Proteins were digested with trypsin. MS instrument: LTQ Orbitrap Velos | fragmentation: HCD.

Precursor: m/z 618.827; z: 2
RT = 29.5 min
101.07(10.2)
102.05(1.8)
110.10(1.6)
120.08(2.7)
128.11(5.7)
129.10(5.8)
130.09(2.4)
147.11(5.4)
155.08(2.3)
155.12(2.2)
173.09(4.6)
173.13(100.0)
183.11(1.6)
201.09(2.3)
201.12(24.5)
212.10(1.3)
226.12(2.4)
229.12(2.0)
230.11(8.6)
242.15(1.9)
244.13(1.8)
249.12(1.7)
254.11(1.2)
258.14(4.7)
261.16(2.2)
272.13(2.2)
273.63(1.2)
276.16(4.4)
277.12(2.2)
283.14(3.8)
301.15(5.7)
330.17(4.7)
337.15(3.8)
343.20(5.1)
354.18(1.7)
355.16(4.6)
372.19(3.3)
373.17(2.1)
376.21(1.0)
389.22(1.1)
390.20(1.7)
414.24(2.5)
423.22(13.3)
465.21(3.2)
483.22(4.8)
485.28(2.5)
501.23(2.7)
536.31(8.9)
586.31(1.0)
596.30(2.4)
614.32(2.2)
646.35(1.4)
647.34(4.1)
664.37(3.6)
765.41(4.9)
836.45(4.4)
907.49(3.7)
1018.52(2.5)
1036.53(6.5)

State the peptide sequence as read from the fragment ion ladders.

The precursor at m/z 618.827 with charge 2+ has a neutral mass of 1235.639 Da.

y series | from C-terminus | start H2O + H+ (19.018):
y1 147.11: +128.09 = K
y2 276.16: +129.05 = E
y3 423.22: +147.06 = F
y4 536.31: +113.09 = L/I
y5 664.37: +128.06 = Q
y6 765.41: +101.04 = T
y7 836.45: +71.04 = A
y8 907.49: +71.04 = A
y9 1036.53: +129.04 = E
What remains between the final y ion and the whole peptide (MH+)? 200.12 = perhaps L/I + S, or T + V (order unknown)

In the b series, reading runs from the N-terminus and begins at a proton (1.007):
b2 201.12: +200.11 = perhaps L/I + S, or T + V (order unknown)
b3 330.17: +129.05 = E

Partial sequence: {200.11}EAATQLFEK. Read L as L or I.

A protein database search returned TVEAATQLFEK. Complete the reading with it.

200.11 Da is TV, whose residues add up to 200.116.
Total: 1235.640 Da calculated, 1235.639 Da from the precursor.

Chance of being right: 99%
Assigned peaks: 147.11: y1 +K, 276.16: y2 +E, 423.22: y3 +F, 536.31: y4 +L, 664.37: y5 +Q, 765.41: y6 +T, 836.45: y7 +A, 907.49: y8 +A, 1036.53: y9 +E, 201.12: b2 +TV, 330.17: b3 +E, 129.10: y1-H2O, 130.09: y1-NH3, 258.14: y2-H2O, 647.34: y5-NH3, 1018.52: y9-H2O, 183.11: b2-H2O, 173.13: a2, 155.08: internal AT-H2O, 173.09: internal AT, 201.09: internal EA, 212.10: internal TQ-H2O, 226.12: internal AAT-H2O, 229.12: internal VE, 230.11: internal TQ, 242.15: internal QL, 244.13: internal AAT, 249.12: internal FE-CO, 254.11: internal EAA-H2O, 261.16: internal LF, 272.13: internal EAA, 277.12: internal FE, 283.14: internal ATQ-H2O, 301.15: internal ATQ, 343.20: internal TQL, 372.19: internal AATQ, 373.17: internal EAAT, 389.22: internal QLF, 390.20: internal LFE, 414.24: internal ATQL, 101.07: imm. Q, 102.05: imm. E, 120.08: imm. F